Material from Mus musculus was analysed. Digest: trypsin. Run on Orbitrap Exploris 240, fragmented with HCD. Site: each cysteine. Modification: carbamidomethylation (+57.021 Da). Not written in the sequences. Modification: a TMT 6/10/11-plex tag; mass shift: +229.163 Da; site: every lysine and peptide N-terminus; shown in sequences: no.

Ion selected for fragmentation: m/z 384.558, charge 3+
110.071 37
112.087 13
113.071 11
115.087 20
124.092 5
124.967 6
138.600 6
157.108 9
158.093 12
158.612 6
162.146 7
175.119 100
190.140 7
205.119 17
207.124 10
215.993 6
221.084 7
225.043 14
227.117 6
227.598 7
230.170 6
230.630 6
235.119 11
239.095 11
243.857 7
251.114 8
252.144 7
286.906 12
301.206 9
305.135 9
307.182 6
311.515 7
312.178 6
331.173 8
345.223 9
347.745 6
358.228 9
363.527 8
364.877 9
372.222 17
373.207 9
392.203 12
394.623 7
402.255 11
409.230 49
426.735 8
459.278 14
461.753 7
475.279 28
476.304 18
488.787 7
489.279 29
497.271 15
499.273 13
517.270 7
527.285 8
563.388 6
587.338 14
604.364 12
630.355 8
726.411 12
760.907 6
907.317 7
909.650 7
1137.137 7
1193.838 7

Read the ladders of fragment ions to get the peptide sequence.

Since the precursor at m/z 384.558 has charge 3+, its neutral mass is 1150.652 Da.

y ladder as read from the C-terminus, with water plus a proton (19.018) as the base:
y1 175.119: +156.101 = R
y2 312.178: +137.059 = H
y3 409.230: +97.052 = P
Going from the last y ion to the whole peptide (MH+): 742.43 = a gap of unknown composition

b series, read from the N-terminus, starting from a proton (1.007):
b1 301.206: +300.199 = A with the terminal +229.16
b2 402.255: +101.049 = T
b3 459.278: +57.023 = G
b4 587.338: +128.060 = Q

From b 587.338, y 409.230 and the neutral mass: 156.10 = R

The peptide assignment is ATGQRPHR, for which the calculated mass is 1150.652 Da.

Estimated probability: 0.99
Interpreted peaks: 110.071: immonium H | 112.087: immonium R-NH3 | 157.108: y1-H2O | 158.093: y1-NH3 | 175.119: y1 | 205.119: y3²⁺ | 207.124: int(PH-CO) | 230.170: whole tag | 235.119: int(PH) | 301.206: b1 | 312.178: y2 | 372.222: b5²⁺ | 392.203: y3-NH3 | 402.255: b2 | 409.230: y3 | 459.278: b3 | 489.279: b7²⁺ | 587.338: b4 | 726.411: b5-NH3